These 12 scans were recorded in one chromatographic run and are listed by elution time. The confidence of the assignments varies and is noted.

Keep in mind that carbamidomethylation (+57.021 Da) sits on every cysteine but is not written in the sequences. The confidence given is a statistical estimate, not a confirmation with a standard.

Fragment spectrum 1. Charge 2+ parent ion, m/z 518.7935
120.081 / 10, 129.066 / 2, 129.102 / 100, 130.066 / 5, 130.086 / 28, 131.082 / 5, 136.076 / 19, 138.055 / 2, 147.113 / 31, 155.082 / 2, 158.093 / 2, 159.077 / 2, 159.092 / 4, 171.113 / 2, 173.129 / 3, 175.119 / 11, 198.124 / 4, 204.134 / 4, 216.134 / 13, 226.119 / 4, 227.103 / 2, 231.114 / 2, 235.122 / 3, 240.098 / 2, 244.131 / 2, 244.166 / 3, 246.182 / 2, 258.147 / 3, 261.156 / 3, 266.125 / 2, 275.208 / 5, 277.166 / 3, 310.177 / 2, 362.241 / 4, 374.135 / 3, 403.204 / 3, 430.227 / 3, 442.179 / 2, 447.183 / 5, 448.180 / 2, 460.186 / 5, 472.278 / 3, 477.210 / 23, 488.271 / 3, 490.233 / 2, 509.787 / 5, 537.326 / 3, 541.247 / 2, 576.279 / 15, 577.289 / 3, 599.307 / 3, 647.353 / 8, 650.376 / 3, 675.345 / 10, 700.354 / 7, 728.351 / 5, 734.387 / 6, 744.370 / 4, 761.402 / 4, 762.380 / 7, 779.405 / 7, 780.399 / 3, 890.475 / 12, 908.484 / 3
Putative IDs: {"[Acetyl]-RYDVVSKK": "80%"}
Assignments: 147.113 = y1, 275.208 = y2, 362.241 = y3, 477.210 = b3, 576.279 = b4, 675.345 = b5, 762.380 = b6, 890.475 = b7, 129.102 = y1-H2O, 130.086 = y1-NH3, 460.186 = b3-NH3, 744.370 = b6-H2O, 647.353 = a5, 734.387 = a6, 509.787 = parent-H2O++, 136.076 = immonium Y

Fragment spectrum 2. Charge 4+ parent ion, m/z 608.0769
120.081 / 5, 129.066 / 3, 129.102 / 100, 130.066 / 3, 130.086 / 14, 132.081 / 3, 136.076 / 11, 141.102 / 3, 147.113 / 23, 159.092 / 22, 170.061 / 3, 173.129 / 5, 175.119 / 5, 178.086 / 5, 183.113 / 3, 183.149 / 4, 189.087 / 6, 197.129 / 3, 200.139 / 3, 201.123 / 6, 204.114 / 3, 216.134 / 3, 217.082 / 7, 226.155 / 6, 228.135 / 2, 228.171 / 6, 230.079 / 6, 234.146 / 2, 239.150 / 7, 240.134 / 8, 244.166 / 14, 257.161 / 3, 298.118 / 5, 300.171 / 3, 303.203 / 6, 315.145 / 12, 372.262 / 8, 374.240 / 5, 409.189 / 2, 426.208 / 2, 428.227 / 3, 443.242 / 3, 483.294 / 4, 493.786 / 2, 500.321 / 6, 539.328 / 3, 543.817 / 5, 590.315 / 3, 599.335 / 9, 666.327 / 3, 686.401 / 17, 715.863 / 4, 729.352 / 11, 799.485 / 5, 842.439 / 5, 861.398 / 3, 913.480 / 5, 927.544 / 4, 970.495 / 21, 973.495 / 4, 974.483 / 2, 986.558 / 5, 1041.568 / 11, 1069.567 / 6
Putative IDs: {"VKSEASKTEQINDAGAIWQKPK as its M+1 isotope": "90%"}
Formula: C106H174N30O35
Assignments: 147.113 = y1, 244.166 = y2, 372.262 = y3, 500.321 = y4, 686.401 = y5, 799.485 = y6, 927.544 = y8, 228.171 = b2, 715.863 = b13++, 129.102 = y1-H2O, 130.086 = y1-NH3, 226.155 = y2-H2O, 483.294 = y4-NH3, 428.227 = int IWQ, 443.242 = int WQK, 159.092 = immonium W

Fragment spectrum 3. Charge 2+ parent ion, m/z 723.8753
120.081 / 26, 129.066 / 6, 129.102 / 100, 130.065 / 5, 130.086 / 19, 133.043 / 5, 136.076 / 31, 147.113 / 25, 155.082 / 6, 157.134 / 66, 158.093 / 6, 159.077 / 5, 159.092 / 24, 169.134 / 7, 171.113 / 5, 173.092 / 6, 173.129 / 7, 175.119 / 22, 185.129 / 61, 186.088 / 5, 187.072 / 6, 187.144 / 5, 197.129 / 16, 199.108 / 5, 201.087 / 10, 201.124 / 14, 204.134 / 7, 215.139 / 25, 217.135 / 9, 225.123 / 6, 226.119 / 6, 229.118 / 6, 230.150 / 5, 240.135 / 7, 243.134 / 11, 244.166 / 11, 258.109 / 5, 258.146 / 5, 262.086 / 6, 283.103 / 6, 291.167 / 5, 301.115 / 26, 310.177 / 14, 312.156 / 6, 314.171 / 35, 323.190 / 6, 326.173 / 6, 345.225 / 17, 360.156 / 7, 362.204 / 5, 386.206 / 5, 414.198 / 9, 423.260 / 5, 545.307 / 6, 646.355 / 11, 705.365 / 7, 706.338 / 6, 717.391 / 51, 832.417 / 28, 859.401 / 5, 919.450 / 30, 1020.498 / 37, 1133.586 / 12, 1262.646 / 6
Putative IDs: {"AIEITSN[Deamidated]ATAEGLR": "99%"}
Formula: C60H103N17O24
Mass error: -0.1 ppm
Assignments: 175.119 = y1, 345.225 = y3, 545.307 = y5, 646.355 = y6, 717.391 = y7, 832.417 = y8, 919.450 = y9, 1020.498 = y10, 1133.586 = y11, 185.129 = b2, 314.171 = b3, 158.093 = y1-NH3, 157.134 = a2, 155.082 = int AT-H2O, 159.077 = int N[Deamidated]A-CO, 171.113 = int GL, 173.092 = int AT, 187.072 = int N[Deamidated]A, 187.144 = int IT-CO, 197.129 = int IT-H2O, 201.087 = int AE, 215.139 = int IT, 225.123 = int IE-H2O, 243.134 = int IE, 258.109 = int AEG

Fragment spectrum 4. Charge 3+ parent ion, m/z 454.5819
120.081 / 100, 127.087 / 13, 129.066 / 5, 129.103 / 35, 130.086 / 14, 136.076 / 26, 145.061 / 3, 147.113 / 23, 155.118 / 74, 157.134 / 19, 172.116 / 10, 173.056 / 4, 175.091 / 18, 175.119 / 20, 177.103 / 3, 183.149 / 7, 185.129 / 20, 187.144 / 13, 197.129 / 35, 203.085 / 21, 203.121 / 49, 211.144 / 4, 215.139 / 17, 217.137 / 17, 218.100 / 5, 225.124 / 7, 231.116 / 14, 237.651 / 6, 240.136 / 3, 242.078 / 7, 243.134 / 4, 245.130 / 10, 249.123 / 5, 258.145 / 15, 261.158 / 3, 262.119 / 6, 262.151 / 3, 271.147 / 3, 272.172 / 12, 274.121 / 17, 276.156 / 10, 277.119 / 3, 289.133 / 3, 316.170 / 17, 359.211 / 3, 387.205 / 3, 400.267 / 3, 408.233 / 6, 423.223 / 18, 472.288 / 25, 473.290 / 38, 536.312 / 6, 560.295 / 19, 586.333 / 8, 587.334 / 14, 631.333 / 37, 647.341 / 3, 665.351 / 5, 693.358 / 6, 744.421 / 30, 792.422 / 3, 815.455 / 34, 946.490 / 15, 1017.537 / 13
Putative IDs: {"VMIAMALACKPR as its M+1 isotope": "99%"}
Formula: C58H105N17O14S3
Assignments: 175.119 = y1, 272.172 = y2, 400.267 = y3, 560.295 = y4, 631.333 = y5, 316.170 = y5++, 744.421 = y6, 815.455 = y7, 408.233 = y7++, 946.490 = y8, 1017.537 = y9, 231.116 = b2, 203.121 = a2, 274.121 = int AMA, 387.205 = int IAMA

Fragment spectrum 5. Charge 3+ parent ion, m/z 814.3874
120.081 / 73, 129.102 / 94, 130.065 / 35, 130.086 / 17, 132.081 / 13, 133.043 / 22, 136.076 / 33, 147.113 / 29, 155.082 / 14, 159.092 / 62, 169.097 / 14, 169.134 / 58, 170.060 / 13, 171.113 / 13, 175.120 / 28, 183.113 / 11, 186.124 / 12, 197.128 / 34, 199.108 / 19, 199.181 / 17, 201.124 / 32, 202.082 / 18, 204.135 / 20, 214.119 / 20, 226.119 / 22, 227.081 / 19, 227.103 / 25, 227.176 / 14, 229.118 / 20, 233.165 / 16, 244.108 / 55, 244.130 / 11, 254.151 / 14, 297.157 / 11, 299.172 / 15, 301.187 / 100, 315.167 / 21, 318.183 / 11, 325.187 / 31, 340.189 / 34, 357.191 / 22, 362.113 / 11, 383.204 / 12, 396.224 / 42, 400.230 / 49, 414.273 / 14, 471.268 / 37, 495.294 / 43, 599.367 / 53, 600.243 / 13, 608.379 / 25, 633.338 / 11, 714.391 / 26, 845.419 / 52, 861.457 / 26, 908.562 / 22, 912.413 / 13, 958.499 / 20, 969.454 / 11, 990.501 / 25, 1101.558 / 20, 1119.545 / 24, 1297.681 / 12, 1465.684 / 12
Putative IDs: {"WGLFLDKDSCVEEFDKAPQR as its M+1 isotope": "90%"}
Formula: C109H162N28O34S
Assignments: 175.120 = y1, 400.230 = y3, 471.268 = y4, 599.367 = y5, 714.391 = y6, 861.457 = y7, 990.501 = y8, 1119.545 = y9, 1465.684 = y12, 912.413 = y15++, 244.108 = b2, 357.191 = b3, 383.204 = y3-NH3, 297.157 = int APQ, 315.167 = int DKA, 318.183 = int GLF, 120.081 = immonium F, 133.043 = immonium C(cam), 159.092 = immonium W

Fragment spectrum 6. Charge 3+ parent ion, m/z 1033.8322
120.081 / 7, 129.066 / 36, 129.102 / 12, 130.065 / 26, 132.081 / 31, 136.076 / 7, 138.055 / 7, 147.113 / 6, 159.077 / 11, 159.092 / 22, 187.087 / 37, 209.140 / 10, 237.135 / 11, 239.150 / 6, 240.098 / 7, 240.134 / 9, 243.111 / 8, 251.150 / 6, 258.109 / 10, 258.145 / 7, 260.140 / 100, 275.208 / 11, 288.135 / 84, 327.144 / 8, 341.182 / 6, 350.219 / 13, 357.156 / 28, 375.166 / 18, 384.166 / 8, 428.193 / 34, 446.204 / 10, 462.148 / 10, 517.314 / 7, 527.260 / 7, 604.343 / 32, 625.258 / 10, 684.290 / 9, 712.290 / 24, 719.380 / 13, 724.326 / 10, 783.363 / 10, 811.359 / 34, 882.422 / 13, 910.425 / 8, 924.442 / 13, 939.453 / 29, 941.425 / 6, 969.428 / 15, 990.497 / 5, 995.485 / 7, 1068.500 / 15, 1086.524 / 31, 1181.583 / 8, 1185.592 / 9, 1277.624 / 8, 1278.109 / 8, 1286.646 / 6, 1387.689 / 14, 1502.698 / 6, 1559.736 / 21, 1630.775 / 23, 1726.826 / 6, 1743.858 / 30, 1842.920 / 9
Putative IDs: {"TWSAVSGSDDIHVIAGDTTVFGYDSNQKK as its M+1 isotope": "99%"}
Formula: C135H204N36O48
Assignments: 147.113 = y1, 275.208 = y2, 517.314 = y4, 604.343 = y5, 939.453 = y8, 1086.524 = y9, 1185.592 = y10, 1286.646 = y11, 1387.689 = y12, 1559.736 = y14, 1630.775 = y15, 1743.858 = y16, 1842.920 = y17, 990.497 = y18++, 288.135 = b2, 375.166 = b3, 446.204 = b4, 129.102 = y1-H2O, 1726.826 = y16-NH3, 357.156 = b3-H2O, 428.193 = b4-H2O, 527.260 = b5-H2O, 260.140 = a2, 129.066 = int AG, 159.077 = int SA, 209.140 = int HV-CO, 237.135 = int HV, 240.134 = int SAV-H2O, 243.111 = int NQ, 251.150 = int IH, 258.145 = int SAV, 350.219 = int IHV, 120.081 = immonium F, 136.076 = immonium Y, 159.092 = immonium W

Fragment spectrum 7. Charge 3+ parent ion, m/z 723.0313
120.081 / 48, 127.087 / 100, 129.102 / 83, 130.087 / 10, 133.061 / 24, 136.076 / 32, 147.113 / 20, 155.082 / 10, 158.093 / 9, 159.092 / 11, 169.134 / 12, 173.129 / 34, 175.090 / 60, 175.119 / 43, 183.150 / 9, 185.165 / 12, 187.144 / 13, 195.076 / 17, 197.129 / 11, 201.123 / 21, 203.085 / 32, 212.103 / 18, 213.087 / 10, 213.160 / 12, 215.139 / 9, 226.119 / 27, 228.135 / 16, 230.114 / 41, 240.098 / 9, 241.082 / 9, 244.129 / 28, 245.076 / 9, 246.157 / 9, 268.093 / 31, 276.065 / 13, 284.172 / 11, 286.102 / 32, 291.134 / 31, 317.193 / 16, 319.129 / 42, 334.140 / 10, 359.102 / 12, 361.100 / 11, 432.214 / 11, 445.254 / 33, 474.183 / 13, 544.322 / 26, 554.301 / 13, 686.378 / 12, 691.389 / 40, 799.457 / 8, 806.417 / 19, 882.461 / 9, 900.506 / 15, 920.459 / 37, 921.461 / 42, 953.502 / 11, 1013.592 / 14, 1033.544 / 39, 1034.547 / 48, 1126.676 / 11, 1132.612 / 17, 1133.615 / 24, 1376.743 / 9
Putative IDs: {"AMTQEDIDKVINDFVQAAR as its M+3 isotope": "98%"}
Formula: C92H150N26O32S
Assignments: 175.119 = y1, 246.157 = y2, 317.193 = y3, 445.254 = y4, 544.322 = y5, 691.389 = y6, 806.417 = y7, 920.459 = y8, 1033.544 = y9, 1132.612 = y10, 203.085 = b2, 158.093 = y1-NH3, 175.090 = a2, 474.183 = int TQED, 120.081 = immonium F, 921.461 = y8 M+1, 1034.547 = y9 M+1, 1133.615 = y10 M+1

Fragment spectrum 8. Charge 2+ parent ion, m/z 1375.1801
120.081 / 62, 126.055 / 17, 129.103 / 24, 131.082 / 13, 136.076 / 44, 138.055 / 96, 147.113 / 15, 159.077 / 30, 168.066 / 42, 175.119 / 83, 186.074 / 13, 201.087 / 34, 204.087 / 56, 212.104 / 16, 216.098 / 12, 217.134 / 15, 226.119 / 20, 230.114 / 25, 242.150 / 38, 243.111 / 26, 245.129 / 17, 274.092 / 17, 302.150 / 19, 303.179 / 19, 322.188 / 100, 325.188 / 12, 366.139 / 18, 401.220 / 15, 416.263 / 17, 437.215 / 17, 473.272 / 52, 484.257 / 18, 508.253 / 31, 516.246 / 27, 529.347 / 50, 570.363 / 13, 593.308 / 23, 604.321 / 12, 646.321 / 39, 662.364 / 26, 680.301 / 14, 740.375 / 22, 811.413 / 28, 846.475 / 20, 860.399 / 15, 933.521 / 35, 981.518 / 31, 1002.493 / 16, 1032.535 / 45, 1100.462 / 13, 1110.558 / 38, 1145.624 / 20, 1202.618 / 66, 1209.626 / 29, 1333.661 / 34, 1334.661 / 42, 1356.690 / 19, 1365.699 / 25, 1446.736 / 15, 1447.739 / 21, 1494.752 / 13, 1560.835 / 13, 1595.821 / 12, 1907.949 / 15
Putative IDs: {"AELQPFGVDCALIMPGDVATPFTAAR as its M+2 isotope": "70%", "AELQ[Deamidated]PFGVDCALIMPGDVATPFTAAR as its M+1 isotope": "20%"}
Assignments for the first candidate: 175.119 = y1, 662.364 = y6, 933.521 = y9, 1202.618 = y12, 1333.661 = y13, 1446.736 = y14, 201.087 = b2, 302.150 = int PFG, 401.220 = int PFGV, 516.246 = int PFGVD, 120.081 = immonium F, 1334.661 = y13 M+1, 1447.739 = y14 M+1

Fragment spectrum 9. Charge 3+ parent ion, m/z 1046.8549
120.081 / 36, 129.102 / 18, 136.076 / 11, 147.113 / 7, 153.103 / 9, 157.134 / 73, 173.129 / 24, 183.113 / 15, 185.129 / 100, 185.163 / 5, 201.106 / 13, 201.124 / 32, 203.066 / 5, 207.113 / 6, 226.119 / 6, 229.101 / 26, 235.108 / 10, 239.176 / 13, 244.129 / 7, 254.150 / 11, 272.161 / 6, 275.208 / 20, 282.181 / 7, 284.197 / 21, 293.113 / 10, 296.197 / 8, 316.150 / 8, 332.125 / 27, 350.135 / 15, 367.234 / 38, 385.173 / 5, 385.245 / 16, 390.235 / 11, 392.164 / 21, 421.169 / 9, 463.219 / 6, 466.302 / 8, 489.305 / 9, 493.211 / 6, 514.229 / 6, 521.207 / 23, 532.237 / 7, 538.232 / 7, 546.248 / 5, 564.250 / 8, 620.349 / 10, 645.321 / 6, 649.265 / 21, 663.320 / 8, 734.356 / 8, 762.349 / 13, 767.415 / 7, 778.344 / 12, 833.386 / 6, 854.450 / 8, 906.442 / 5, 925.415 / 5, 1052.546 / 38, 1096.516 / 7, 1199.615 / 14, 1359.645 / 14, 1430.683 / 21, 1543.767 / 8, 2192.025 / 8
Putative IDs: {"ALVTVDSFLPMYEQLACFPTSFMVDKK as its M+1 isotope": "99%"}
Formula: C144H221N31O41S3
Assignments: 147.113 = y1, 275.208 = y2, 390.235 = y3, 489.305 = y4, 620.349 = y5, 767.415 = y6, 854.450 = y7, 1052.546 = y9, 1199.615 = y10, 1359.645 = y11, 1430.683 = y12, 1543.767 = y13, 2192.025 = y18, 1096.516 = y18++, 185.129 = b2, 284.197 = b3, 385.245 = b4, 129.102 = y1-H2O, 367.234 = b4-H2O, 466.302 = b5-H2O, 157.134 = a2, 173.129 = int VT-CO, 183.113 = int VT-H2O, 201.106 = int PM-CO, 201.124 = int VT, 203.066 = int DS, 207.113 = int SF-CO, 229.101 = int PM, 235.108 = int SF, 244.129 = int DK, 293.113 = int YE, 316.150 = int TVD, 332.125 = int DSF-H2O, 350.135 = int DSF, 392.164 = int PMY, 421.169 = int YEQ, 463.219 = int DSFL, 493.211 = int FMVD, 521.207 = int PMYE, 564.250 = int PTSFM, 649.265 = int PMYEQ, 663.320 = int PTSFMV, 762.349 = int PMYEQL, 120.081 = immonium F, 136.076 = immonium Y

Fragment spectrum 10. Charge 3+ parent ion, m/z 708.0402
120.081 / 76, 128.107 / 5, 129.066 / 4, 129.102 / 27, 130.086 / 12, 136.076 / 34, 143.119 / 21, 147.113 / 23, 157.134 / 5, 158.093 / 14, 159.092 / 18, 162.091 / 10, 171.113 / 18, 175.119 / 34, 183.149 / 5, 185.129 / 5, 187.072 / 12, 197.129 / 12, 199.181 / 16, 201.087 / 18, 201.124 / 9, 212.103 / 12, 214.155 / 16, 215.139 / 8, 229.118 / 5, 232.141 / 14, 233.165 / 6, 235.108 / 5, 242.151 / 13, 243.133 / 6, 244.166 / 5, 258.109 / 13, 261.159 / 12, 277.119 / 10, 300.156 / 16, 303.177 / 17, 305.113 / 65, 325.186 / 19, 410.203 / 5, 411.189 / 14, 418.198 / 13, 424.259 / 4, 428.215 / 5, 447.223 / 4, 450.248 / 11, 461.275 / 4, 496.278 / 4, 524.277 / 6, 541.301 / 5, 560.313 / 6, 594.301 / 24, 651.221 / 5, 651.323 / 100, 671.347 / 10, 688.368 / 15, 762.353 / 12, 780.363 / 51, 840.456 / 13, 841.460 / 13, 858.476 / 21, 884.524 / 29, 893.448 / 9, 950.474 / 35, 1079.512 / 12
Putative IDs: {"QIADLFLGLAEGLEGGSFAGR as its M+1 isotope": "99%"}
Formula: C95H149N25O30
Assignments: 175.119 = y1, 232.141 = y2, 303.177 = y3, 450.248 = y4, 594.301 = y6, 651.323 = y7, 780.363 = y8, 893.448 = y9, 950.474 = y10, 1079.512 = y11, 242.151 = b2, 428.215 = b4, 541.301 = b5, 688.368 = b6, 858.476 = b8, 158.093 = y1-NH3, 762.353 = y8-H2O, 410.203 = b4-H2O, 411.189 = b4-NH3, 524.277 = b5-NH3, 671.347 = b6-NH3, 840.456 = b8-H2O, 214.155 = a2, 129.066 = int AG, 143.119 = int LG-CO, 157.134 = int IA-CO, 171.113 = int LG, 185.129 = int IA, 187.072 = int AD, 201.087 = int AE, 201.124 = int DL-CO, 215.139 = int LE-CO, 229.118 = int DL, 233.165 = int LF-CO, 235.108 = int SF, 243.133 = int LE, 258.109 = int AEG, 261.159 = int LF, 300.156 = int IAD, 447.223 = int ADLF, 120.081 = immonium F, 841.460 = b8-H2O M+1

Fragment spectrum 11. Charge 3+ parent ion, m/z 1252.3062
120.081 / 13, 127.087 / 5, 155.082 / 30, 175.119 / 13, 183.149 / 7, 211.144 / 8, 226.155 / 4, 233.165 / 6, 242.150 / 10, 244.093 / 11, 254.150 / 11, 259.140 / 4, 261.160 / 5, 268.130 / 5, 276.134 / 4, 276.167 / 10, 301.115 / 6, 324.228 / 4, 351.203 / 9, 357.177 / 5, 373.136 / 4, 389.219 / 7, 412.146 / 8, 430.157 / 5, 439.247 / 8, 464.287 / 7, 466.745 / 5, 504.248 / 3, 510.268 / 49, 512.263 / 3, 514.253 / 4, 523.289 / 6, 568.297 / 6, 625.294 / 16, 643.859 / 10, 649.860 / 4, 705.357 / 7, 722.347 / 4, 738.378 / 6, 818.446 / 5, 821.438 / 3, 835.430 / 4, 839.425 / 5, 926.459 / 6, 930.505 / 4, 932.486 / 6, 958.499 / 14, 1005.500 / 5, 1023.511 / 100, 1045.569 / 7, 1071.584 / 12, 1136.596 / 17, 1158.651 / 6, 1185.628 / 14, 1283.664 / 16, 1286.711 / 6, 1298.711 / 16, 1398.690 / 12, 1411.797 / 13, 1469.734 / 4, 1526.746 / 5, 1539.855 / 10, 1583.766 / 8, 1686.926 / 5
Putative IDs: {"[Delta:H(2)C(2)]-AGVPLLDEHINLLQFLQDEGGADFLPSTIDAYTR": "85%"}
Mass error: +2.1 ppm
Assignments: 175.119 = y1, 276.167 = y2, 510.268 = y4, 625.294 = y5, 738.378 = y6, 839.425 = y7, 926.459 = y8, 1023.511 = y9, 512.263 = y9++, 1136.596 = y10, 1283.664 = y11, 1398.690 = y12, 1469.734 = y13, 1526.746 = y14, 1583.766 = y15, 155.082 = b2, 254.150 = b3, 351.203 = b4, 464.287 = b5, 821.438 = b8, 958.499 = b9, 1071.584 = b10, 1185.628 = b11, 1298.711 = b12, 649.860 = b12++, 1411.797 = b13, 1539.855 = b14, 1686.926 = b15, 259.140 = y2-NH3, 1005.500 = y9-H2O, 127.087 = a2, 226.155 = a3, 930.505 = a9, 183.149 = int PL-CO, 211.144 = int PL, 233.165 = int FL-CO, 242.150 = int LQ, 244.093 = int QD, 261.160 = int FL, 276.134 = int QF, 301.115 = int GGAD, 324.228 = int PLL, 357.177 = int LQD, 373.136 = int QDE, 389.219 = int LQF, 430.157 = int QDEG, 504.248 = int FLQD, 514.253 = int PSTID, 568.297 = int PLLDE, 705.357 = int PLLDEH, 120.081 = immonium F

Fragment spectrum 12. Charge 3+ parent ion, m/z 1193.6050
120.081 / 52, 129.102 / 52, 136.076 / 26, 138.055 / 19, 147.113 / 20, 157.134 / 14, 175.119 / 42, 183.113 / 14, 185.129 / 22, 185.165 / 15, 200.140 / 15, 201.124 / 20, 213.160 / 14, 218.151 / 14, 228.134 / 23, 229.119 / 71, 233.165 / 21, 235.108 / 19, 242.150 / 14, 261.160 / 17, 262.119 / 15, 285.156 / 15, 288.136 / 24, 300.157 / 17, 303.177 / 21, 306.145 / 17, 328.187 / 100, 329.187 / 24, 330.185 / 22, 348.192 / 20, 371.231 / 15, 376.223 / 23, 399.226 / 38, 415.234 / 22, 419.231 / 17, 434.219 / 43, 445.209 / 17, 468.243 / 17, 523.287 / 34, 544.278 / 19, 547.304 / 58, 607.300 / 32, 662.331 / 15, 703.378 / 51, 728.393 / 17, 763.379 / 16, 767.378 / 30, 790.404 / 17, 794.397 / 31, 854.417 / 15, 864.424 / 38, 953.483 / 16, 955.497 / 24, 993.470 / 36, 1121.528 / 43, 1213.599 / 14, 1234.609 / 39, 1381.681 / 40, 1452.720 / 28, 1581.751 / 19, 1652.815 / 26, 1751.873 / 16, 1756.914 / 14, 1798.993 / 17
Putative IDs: {"IDVIASFIMLGGTLEDLKELELCYSPM[Oxidation]FGTAK as its M+1 isotope": "85%"}
Formula: C161H257N35O50S3
Assignments: 147.113 = y1, 218.151 = y2, 376.223 = y4, 523.287 = y5, 767.378 = y7, 854.417 = y8, 229.119 = b2, 328.187 = b3, 129.102 = y1-H2O, 200.140 = y2-H2O, 703.378 = y7-CH4SO, 728.393 = b7-H2O, 201.124 = a2, 228.134 = int LGG, 288.136 = int ASF-H2O, 306.145 = int ASF, 330.185 = int SFI-H2O, 348.192 = int SFI, 371.231 = int LKE, 399.226 = int DVIA, 419.231 = int IASF, 120.081 = immonium F, 136.076 = immonium Y

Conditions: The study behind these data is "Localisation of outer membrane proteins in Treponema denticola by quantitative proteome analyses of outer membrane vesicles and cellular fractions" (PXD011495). The analysed material came from Treponema denticola ATCC 35405. Sample details: strain: ATCC 35405. The peptides result from digestion with trypsin. MS2 spectra: HCD, acquired on Q Exactive.